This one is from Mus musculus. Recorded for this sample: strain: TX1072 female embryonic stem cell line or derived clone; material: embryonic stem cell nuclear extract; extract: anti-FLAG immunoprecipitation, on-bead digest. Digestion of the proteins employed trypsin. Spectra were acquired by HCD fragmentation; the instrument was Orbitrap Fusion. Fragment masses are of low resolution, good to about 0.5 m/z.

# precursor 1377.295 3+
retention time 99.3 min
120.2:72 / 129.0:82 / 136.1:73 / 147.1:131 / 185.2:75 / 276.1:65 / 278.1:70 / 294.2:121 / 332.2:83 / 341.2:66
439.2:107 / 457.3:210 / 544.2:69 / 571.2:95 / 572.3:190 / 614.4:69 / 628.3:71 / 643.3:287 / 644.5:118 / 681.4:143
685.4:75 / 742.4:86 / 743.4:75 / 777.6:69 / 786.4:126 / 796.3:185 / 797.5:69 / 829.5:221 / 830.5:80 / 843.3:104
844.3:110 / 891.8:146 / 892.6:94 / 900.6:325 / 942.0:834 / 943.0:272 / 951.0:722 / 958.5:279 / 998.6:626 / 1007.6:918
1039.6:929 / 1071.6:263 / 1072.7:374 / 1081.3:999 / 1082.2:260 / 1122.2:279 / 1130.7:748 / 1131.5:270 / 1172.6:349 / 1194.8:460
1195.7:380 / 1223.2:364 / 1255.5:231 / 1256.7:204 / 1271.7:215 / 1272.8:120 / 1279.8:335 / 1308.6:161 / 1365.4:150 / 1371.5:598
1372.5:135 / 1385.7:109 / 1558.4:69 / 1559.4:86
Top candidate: DQGSRHDSEQDNSDNNTIFVQGLGENVTIESVADYFK selected as M+1
Posterior probability: 0.85
Other candidates: none in contention
Theoretical neutral mass: 4127.8581 Da | Matched intensity: 61% | Order not shown by the fragments: D1-R5, S8-E9, Q10-D11, S13-N15, G22-E25
Annotation: 120.2 = immonium F, 129.0 = y1-H2O, 136.1 = immonium Y, 147.1 = y1, 276.1 = y2-H2O, 294.2 = y2, 341.2 = b6^2, 439.2 = y3-H2O, 457.3 = y3, 544.2 = b5, 572.3 = y4, 628.3 = b11^2, 643.3 = y5, 644.5 = y5+i, 681.4 = b6, 685.4 = b12^2, 742.4 = y6, 786.4 = b14^2 or y14^2, 796.3 = b7, 797.5 = b7+i, 829.5 = y7, 830.5 = y7+i, 843.3 = b15^2, 900.6 = b16^2, 951.0 = b17^2, 958.5 = y8, 998.6 = b18-H2O^2, 1007.6 = b18^2, 1071.6 = y9, 1081.3 = b19^2, 1130.7 = b20^2, 1172.6 = y10, 1194.8 = b21^2, 1255.5 = b11, 1271.7 = y11, 1272.8 = y11+i, 1279.8 = y23^2 or b23^2, 1385.7 = y12, 1559.4 = y28^2